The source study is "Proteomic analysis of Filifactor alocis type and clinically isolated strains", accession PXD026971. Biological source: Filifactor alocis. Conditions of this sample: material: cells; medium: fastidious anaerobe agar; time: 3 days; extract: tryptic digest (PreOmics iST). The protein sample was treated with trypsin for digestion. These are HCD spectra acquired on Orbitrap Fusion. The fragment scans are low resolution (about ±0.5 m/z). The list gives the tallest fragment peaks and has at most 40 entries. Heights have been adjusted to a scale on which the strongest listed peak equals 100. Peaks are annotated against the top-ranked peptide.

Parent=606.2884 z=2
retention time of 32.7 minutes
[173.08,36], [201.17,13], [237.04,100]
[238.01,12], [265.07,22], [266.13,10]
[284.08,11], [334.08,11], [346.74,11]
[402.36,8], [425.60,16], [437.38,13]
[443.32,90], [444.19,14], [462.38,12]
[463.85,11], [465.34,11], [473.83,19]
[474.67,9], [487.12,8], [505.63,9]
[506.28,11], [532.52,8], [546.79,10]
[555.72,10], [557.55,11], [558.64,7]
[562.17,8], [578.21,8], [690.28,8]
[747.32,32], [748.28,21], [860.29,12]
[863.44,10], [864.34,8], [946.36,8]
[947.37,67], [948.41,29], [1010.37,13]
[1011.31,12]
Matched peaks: 284.08: y2, 562.17: y4, 690.28: y5, 747.32: y6, 860.29: y7, 947.37: y8, 555.72: y9(2+), 265.07: b2, 334.08: b3-18, 237.04: a2, 465.34: y8-18(2+) or b4, 948.41: y8+i
Peptide: TYSLGQDYHK (0.99)
Modifications: none | Calculated mass: 1210.5619 Da | Backbone bonds with an ion: 7 of 9 | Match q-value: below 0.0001 | Observed mass: 1210.562 Da